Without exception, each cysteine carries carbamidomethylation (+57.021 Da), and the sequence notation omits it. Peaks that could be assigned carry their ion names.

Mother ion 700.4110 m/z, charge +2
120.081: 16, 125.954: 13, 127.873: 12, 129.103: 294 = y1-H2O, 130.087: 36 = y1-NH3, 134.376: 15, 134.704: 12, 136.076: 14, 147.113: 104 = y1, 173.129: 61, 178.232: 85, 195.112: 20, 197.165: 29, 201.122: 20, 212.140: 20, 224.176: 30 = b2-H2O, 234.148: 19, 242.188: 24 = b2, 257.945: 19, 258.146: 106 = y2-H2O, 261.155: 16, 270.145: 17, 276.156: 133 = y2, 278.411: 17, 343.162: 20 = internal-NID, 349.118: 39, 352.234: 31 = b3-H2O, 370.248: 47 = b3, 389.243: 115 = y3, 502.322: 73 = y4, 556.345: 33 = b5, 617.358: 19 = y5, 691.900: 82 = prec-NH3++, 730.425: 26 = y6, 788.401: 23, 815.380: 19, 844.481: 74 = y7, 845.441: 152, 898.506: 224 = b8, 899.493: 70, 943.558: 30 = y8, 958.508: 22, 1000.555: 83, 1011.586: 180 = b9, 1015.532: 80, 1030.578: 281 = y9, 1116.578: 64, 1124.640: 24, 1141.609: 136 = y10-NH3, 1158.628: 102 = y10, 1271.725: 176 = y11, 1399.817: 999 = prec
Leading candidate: KLQSVNIDILEK
Confidence in the match: firm, 99%
Formula: C62H110N16O20 | Matched intensity: 77% | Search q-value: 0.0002 | Species: Trichoplusia ni

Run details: Species listed for the study: Spodoptera frugiperda and Trichoplusia ni. Proteolytic enzyme: trypsin. Fragment m/z values are singly charged equivalents where a charge could be assigned, and as recorded otherwise.